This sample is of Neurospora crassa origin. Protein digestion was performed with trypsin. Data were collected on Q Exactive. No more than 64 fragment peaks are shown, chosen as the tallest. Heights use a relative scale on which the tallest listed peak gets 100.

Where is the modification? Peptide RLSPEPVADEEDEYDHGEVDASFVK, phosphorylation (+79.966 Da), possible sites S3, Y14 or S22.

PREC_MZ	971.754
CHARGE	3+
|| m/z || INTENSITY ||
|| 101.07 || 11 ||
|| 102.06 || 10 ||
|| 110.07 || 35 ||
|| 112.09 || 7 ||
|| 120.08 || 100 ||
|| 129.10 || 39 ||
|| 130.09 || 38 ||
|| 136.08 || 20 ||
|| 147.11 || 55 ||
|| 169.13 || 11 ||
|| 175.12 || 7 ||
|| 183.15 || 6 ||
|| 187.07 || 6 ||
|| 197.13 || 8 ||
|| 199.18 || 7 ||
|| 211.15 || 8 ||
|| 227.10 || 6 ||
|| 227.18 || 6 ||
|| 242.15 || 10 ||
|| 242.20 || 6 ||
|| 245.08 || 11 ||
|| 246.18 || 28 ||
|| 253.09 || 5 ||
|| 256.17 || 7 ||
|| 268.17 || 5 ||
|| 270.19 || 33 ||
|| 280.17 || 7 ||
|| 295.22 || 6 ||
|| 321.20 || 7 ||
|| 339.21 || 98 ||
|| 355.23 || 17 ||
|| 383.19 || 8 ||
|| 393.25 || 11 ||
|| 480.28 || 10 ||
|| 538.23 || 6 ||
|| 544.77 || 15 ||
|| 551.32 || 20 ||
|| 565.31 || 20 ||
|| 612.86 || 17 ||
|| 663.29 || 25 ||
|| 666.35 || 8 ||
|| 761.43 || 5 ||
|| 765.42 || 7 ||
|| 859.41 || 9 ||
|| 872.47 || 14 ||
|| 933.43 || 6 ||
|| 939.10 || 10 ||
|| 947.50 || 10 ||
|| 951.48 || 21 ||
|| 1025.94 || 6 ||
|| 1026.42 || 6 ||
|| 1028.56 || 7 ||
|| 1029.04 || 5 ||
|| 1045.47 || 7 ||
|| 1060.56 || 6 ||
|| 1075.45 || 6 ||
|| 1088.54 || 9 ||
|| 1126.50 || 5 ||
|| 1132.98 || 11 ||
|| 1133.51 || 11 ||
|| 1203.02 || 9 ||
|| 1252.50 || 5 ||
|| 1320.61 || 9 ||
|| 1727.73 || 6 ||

With the modification on S3 there is a fit to b5+ at 663.29, b7+ at 859.41 and b9+ at 1045.47; with it on Y14 there is not. Looking at y5+ at 551.32, b5+ at 663.29 and y9+ at 951.48, the match is with S3, not with S22. With the modification at S3, the peptide reads RLS(ph)PEPVADEEDEYDHGEVDASFVK.

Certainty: confident, 99%
Labelled peaks:
102.06 → immonium E
110.07 → immonium H
112.09 → immonium R-NH3
120.08 → immonium F
129.10 → y1-H2O+
130.09 → y1-NH3+
136.08 → immonium Y
147.11 → y1+
187.07 → int. AD
197.13 → y3++
227.10 → int. PE
242.20 → a2+
245.08 → int. DE
246.18 → y2+
253.09 → int. DH
268.17 → int. PVA
270.19 → b2+
339.21 → b3-H3PO4+
383.19 → int. PVAD
393.25 → y3+
480.28 → y4+
544.77 → y10++
551.32 → y5+
565.31 → b5-H3PO4+
663.29 → b5+
666.35 → y6+
761.43 → b7-H3PO4+
765.42 → y7+
859.41 → b7+
939.10 → p-H3PO4+++
947.50 → b9-H3PO4+
951.48 → y9+
1025.94 → b18-H3PO4++
1045.47 → b9+
1088.54 → y10+
1132.98 → b20-H3PO4++
1252.50 → b22-NH3++
1320.61 → b12-H3PO4+
1727.73 → b15-H3PO4+